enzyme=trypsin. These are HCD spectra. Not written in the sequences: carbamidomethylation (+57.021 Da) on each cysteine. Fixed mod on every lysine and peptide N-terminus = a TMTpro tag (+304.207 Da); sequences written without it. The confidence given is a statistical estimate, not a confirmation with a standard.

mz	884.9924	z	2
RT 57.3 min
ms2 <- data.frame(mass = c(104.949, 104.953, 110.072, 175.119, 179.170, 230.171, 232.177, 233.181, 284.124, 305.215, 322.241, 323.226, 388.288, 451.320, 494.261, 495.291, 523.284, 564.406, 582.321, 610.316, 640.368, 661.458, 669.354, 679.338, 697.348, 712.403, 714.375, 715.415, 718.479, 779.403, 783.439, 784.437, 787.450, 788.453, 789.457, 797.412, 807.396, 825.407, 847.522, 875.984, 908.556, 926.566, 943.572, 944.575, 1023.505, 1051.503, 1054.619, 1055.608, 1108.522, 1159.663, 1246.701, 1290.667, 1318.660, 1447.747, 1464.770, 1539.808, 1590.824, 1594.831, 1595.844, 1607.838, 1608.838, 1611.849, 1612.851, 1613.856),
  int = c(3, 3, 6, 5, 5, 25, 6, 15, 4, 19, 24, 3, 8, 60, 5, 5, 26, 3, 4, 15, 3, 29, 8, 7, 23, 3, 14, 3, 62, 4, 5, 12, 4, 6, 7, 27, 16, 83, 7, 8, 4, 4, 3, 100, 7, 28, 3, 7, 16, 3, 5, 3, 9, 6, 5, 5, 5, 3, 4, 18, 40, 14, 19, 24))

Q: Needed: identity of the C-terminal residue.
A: K (lysine).

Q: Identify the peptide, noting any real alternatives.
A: W(+31.99)SSQPEGPLK, probability 90%

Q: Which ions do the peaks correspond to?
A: {"y6": 944.575, "b4": 825.407, "y4": 718.479, "y1": 451.320, "y3": 661.458, "b6": 1051.503, "a4": 797.412, "b1": 523.284, "b3": 697.348, "whole tag": 305.215, "b7": 1108.522, "b4-H2O": 807.396, "b2": 610.316, "b9": 1318.660, "a3": 669.354, "precursor-H2O²⁺": 875.984, "b3-H2O": 679.338, "y7-NH3": 1055.608, "a6": 1023.505, "y5": 847.522, "a1": 495.291, "y9": 1246.701, "int(PEGPL)": 494.261, "a2": 582.321, "y6-H2O": 926.566, "int(PEG)": 284.124, "a9": 1290.667, "y8": 1159.663, "y7-H2O": 1054.619, "y2": 564.406}

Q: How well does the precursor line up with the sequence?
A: Theoretical m/z = 884.9899, thus error = +2.8 ppm.

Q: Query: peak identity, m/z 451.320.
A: m/z 451.320 represents y1, namely the last residue (K), charge 1+.

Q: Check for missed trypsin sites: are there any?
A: Count: 0.

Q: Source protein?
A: Protein AHNAK2 (AHNAK2, Q8IVF2, Homo sapiens), residues 5347 to 5356.